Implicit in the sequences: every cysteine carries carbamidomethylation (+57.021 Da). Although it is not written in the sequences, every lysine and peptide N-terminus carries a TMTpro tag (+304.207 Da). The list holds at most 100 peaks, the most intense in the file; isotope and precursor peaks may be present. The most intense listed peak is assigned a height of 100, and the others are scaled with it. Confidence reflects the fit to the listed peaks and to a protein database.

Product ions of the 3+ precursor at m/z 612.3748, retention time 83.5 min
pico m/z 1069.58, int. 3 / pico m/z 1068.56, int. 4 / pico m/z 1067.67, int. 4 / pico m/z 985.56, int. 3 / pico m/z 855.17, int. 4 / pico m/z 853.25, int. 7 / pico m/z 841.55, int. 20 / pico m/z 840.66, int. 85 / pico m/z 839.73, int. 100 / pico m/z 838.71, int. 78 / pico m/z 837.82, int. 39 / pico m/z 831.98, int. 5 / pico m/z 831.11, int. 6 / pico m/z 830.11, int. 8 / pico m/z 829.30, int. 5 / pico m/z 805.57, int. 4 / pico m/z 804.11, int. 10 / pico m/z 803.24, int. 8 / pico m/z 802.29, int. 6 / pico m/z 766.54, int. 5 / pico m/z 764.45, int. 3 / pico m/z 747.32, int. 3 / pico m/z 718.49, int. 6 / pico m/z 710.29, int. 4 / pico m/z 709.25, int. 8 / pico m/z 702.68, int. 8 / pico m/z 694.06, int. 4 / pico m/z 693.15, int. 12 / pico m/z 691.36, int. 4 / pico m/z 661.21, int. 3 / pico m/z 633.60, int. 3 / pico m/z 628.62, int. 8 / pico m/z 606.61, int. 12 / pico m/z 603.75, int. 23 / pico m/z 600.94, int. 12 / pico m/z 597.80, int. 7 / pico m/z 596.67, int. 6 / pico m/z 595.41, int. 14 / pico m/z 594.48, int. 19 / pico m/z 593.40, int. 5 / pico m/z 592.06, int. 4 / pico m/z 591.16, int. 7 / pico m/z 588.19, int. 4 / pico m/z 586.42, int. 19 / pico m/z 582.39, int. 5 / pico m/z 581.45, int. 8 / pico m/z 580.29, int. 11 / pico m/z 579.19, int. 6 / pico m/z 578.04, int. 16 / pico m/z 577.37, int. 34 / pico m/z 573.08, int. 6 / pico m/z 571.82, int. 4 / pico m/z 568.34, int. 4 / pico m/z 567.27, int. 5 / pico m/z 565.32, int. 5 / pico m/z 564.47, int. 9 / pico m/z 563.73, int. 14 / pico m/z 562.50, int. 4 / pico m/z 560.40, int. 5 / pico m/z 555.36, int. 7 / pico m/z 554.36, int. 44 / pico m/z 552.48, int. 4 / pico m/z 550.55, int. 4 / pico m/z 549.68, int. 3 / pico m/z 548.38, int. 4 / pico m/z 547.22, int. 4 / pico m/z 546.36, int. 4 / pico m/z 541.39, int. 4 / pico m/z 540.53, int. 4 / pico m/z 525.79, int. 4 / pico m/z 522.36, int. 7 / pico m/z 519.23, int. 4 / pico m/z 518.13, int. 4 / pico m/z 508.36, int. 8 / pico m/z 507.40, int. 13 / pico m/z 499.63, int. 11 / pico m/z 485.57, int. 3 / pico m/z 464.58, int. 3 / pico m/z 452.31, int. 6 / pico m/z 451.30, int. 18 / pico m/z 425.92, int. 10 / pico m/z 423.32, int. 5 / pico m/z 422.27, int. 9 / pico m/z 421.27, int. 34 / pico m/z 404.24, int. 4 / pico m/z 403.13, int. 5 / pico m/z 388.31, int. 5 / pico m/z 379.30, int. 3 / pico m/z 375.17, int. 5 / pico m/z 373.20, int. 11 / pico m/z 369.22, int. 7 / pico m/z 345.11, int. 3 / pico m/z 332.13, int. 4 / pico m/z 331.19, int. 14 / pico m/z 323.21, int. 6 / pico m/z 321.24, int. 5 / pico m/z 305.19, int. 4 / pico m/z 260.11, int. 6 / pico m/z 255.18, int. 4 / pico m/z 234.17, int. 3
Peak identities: 451.30 y1 +K, 580.29 y2 +E, 838.71 y4 +EE, 985.56 y5 +F, 425.92 b2 2+ +KL, 499.63 b3 2+ +F, 563.73 b4 2+ +E, 628.62 b5 2+ +E, 693.15 b6 2+ +E, 606.61 parent-H2O 3+, 452.31 y1 isotope
Sequences that fit:
#1 KLFEEEK [0.99]
Precursor error: +0.2 ppm
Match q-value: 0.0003
Protein: Large ribosomal subunit protein bL9m (MRPL9, Q9BYD2)
Location: 138-144
Species: Homo sapiens
Measured neutral mass: 1834.103 Da
Residues whose order the peaks leave open: K1-L2

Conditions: Organism of origin: Homo sapiens. Sample conditions: strain: HEK293; material: streptavidin pulldown of cell lysate; extract: biotinylated proteins (BASU proximity labelling, streptavidin enrichment); mixed conditions: ZIKV sfRNA-BoxB or control RNA motif, Zika virus or mock infection. Digestion: trypsin. Acquired on Q Exactive HF with CID. MS2 resolution: low (0.5 m/z tolerance).